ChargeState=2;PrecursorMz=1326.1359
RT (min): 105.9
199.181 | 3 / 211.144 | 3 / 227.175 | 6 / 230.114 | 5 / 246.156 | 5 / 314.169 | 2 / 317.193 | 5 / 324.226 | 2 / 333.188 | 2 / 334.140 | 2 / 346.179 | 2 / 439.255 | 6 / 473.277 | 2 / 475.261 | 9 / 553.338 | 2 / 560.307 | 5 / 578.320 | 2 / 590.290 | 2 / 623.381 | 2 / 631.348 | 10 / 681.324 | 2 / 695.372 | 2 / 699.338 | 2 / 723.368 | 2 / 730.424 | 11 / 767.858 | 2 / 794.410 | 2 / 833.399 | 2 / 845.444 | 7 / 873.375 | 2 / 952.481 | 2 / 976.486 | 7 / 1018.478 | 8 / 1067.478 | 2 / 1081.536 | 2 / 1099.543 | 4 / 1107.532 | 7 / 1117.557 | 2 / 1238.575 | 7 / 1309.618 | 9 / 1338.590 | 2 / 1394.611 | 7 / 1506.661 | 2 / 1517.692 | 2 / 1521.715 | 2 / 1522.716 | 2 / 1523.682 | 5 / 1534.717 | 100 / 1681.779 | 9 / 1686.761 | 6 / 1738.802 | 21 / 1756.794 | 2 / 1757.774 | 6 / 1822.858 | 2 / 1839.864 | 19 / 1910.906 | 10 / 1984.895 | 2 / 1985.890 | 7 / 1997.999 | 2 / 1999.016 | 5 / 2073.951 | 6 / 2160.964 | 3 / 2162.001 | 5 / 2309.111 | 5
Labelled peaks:
- 1534.72: y_14
- 1738.80: y_16
- 1839.86: y_17
- 730.42: y_7
- 1910.91: y_18
- 631.35: y_6
- 1309.62: y_12
- 1681.78: y_15
- 1107.53: y_10
- 976.49: y_9
- 1238.58: y_11
- 845.44: y_8
- 227.18: b_2
- 2073.95: y_19
- 560.31: b_5-18
- 230.11: int(ATG)
- 317.19: y_3
- 246.16: y_2
- 1099.54: b_10-18
- 2160.96: y_20
- 199.18: a_2
- 767.86: y_14(2+)
- 952.48: b_9-18
- 723.37: b_6-18
- 1517.69: y_14-17
- 578.32: b_5
- 794.41: b_7-18
- 1822.86: y_17-17
- 473.28: b_4-18
- 1117.56: b_10
Candidates:
  LLYTSYATGFPQAMMMDVNSLAAR (99%)
Modifications: none
Molecular formula: C117H183N29O35S3
Monoisotopic mass: 2650.2594 Da
Mass error: -0.8 ppm
Share of listed intensity explained: 71%
Backbone bonds with an ion: 17 of 23
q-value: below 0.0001
Protein's organism: Paracoccus denitrificans
Stretches of unproven order: Y3-T4, P11-Q12, N19-L21, A23-R24

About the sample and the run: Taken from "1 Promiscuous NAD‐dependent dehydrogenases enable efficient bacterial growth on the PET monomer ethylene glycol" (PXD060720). The sample was obtained from Paracoccus denitrificans SD1. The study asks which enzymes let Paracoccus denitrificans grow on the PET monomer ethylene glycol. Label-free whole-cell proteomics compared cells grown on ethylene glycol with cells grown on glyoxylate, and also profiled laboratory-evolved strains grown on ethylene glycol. Sample conditions: material: cells. Digestion was done with trypsin. The mass spectrometer used was Orbitrap Exploris 480, with HCD as the fragmentation method.